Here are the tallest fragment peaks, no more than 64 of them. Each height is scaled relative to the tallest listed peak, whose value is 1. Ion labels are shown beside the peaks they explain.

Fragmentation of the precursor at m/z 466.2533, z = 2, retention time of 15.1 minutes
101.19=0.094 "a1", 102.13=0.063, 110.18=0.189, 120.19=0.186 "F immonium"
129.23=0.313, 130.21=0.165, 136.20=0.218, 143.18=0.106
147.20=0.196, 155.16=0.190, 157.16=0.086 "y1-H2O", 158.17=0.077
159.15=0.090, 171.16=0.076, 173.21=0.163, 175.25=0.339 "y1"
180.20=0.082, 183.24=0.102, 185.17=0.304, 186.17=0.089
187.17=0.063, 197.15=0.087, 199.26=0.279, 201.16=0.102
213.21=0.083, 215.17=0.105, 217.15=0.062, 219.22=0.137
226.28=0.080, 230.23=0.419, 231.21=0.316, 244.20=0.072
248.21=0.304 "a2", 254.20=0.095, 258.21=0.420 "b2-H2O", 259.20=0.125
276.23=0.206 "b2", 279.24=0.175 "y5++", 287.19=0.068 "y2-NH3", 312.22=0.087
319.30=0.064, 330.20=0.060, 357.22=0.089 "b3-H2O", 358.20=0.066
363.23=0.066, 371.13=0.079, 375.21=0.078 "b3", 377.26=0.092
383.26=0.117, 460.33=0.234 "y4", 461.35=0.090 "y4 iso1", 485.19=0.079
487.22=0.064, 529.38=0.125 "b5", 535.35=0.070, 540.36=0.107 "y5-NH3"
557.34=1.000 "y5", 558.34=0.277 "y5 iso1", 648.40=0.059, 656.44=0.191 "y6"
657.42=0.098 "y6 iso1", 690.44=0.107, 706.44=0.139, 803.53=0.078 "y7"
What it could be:
1. QFVPGVER (99%)
PTMs: none | Formula: C42H66N12O12 | From protein: Elongation factor G, mitochondrial (411351, A0A7M7H4H6) | Protein's organism: Apis mellifera

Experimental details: Taxonomy: Apis mellifera. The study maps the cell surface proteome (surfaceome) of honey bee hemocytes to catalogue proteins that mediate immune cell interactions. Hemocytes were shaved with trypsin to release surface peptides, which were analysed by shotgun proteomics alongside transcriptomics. The sample: material: hemocytes; extract: cell-surface tryptic shaving peptides. Protease: trypsin. Spectra were acquired by HCD fragmentation; the instrument was Orbitrap Exploris 240. MS2 resolution: low (0.5 m/z tolerance).